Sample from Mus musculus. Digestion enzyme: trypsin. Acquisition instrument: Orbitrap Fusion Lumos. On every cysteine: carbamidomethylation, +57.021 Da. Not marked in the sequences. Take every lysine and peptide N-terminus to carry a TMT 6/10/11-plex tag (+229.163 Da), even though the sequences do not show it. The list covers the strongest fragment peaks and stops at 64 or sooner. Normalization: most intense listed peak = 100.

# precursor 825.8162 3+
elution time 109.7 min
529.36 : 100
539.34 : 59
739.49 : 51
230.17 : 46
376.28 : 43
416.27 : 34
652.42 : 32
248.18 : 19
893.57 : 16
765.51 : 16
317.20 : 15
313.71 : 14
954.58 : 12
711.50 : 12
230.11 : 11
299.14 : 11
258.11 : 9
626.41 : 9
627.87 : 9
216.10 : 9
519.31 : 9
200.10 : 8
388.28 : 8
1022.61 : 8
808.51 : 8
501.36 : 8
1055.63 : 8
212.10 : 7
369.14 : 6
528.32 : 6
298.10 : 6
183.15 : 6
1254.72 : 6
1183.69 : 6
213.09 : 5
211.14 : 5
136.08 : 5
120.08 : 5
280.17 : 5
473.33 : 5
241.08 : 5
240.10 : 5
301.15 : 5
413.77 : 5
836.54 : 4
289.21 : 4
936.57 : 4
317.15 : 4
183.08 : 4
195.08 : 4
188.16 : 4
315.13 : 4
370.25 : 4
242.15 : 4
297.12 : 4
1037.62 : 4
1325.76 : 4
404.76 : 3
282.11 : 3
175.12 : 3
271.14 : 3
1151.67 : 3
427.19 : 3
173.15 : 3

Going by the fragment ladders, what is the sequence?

The 3+ precursor at m/z 825.8162 corresponds to a neutral mass of 2474.427 Da.

The y ladder begins at 19.018 (water plus a proton) and is read from the C-terminus:
y1 376.28: +357.26 = K(+229.16)
y2 539.34: +163.06 = Y
y3 652.42: +113.08 = L/I
y4 765.51: +113.09 = L/I
y5 836.54: +71.03 = A
y6 893.57: +57.03 = G
y7 1022.61: +129.04 = E
Subtracting the last y ion from MH+: 1452.82 = a stretch of undetermined residues

We read the b series from the N-terminus, starting from a proton (1.007):
b1 317.20: +316.19 = S with the terminal +229.16
b2 416.27: +99.07 = V
b3 529.36: +113.09 = L/I
b4 626.41: +97.05 = P
b5 739.49: +113.08 = L/I
b7 954.58: +215.09 = a gap that may be N + T, or Q + S (this step gives no order)
b8 1055.63: +101.05 = T
b9 1183.69: +128.06 = Q
b10 1254.72: +71.03 = A
b11 1325.76: +71.04 = A

Joining the ladders at b 1325.76 and y 1022.61: 128.07 = Q

These steps get as far as SVLPL<215.09>TQAAQEGALLYK, leaving the gaps open. Leu and Ile weigh the same, so both are written L.

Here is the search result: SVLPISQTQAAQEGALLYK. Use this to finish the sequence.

215.09: SQ, 215.091 by calculation
Calculated mass 2474.415 Da; observed 2474.427 Da.

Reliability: 0.99
Assignments: 529.36 b3 | 539.34 y2 | 739.49 b5 | 230.17 cleaved tag | 376.28 y1 | 416.27 b2 | 652.42 y3 | 893.57 y6 | 765.51 y4 | 317.20 b1 | 954.58 b7 | 711.50 a5 | 230.11 QT internal | 299.14 SQT-18 internal | 258.11 QE internal | 626.41 b4 | 216.10 SQ internal | 200.10 QA internal | 388.28 a2 | 1022.61 y7 | 808.51 b6-18 | 501.36 a3 | 1055.63 b8 | 212.10 QT-18 internal | 183.15 LP-28 internal | 1254.72 b10 | 1183.69 b9 | 211.14 LP internal | 136.08 imm. Y | 240.10 QE-18 internal | 301.15 TQA internal | 836.54 y5 | 289.21 a1 | 936.57 b7-18 | 317.15 SQT internal | 315.13 QEG internal | 242.15 GAL internal | 297.12 QEG-18 internal | 1037.62 b8-18 | 1325.76 b11 | 271.14 QAA internal